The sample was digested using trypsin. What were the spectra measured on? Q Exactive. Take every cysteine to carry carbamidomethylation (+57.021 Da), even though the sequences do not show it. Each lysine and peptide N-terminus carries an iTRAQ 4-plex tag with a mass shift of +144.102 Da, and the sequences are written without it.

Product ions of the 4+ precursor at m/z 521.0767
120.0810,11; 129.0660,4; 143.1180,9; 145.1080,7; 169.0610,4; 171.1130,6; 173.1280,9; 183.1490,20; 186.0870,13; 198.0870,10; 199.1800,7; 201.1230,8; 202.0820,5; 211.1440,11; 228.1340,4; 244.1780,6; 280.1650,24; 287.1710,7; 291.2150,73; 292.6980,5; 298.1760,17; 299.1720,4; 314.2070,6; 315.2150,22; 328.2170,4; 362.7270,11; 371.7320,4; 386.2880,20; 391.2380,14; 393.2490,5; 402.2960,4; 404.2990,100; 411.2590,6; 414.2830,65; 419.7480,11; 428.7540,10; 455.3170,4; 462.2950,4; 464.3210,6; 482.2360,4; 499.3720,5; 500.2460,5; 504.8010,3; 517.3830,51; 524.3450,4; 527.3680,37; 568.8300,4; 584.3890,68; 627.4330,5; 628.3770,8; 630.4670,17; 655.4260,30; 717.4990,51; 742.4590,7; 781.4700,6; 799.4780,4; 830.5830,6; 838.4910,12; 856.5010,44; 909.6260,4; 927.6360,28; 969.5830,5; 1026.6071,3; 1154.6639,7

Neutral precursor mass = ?
Result 2080.278 Da; calc: (m/z − 1.00728) × 4.

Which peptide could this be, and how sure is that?
- VAVLGASGGIGQPLSLLLK (99%)

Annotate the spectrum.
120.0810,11 unassigned; 129.0660,4 internal-GA; 143.1180,9 internal-AV-CO; 145.1080,7 whole tag; 169.0610,4 unassigned; 171.1130,6 internal-AV; 173.1280,9 internal-LS-CO; 183.1490,20 internal-PL-CO; 186.0870,13 internal-GQ; 198.0870,10 unassigned; 199.1800,7 unassigned; 201.1230,8 internal-LS; 202.0820,5 internal-SGG; 211.1440,11 internal-PL; 228.1340,4 internal-GGI; 244.1780,6 b1; 280.1650,24 internal-PLS-H2O; 287.1710,7 unassigned; 291.2150,73 y1; 292.6980,5 unassigned; 298.1760,17 internal-PLS; 299.1720,4 internal-IGQ; 314.2070,6 internal-LSL; 315.2150,22 b2; 328.2170,4 unassigned; 362.7270,11 unassigned; 371.7320,4 unassigned; 386.2880,20 a3; 391.2380,14 unassigned; 393.2490,5 unassigned; 402.2960,4 unassigned; 404.2990,100 y2; 411.2590,6 internal-PLSL; 414.2830,65 b3; 419.7480,11 unassigned; 428.7540,10 unassigned; 455.3170,4 y7-H2O^2+; 462.2950,4 unassigned; 464.3210,6 y7^2+; 482.2360,4 unassigned; 499.3720,5 y3-H2O; 500.2460,5 unassigned; 504.8010,3 unassigned; 517.3830,51 y3; 524.3450,4 internal-PLSLL; 527.3680,37 b4; 568.8300,4 unassigned; 584.3890,68 b5; 627.4330,5 a6; 628.3770,8 unassigned; 630.4670,17 y4; 655.4260,30 b6; 717.4990,51 y5; 742.4590,7 b7; 781.4700,6 b8-H2O; 799.4780,4 b8; 830.5830,6 y6; 838.4910,12 b9-H2O; 856.5010,44 b9; 909.6260,4 y7-H2O; 927.6360,28 y7; 969.5830,5 b10; 1026.6071,3 b11; 1154.6639,7 b12

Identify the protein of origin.
Malate dehydrogenase, mitochondrial (Mdh2, P08249), residues 27 to 45.

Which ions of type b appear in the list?
b1, b2, b3, b4, b5, b6, b7, b8, b9, b10, b11 and b12.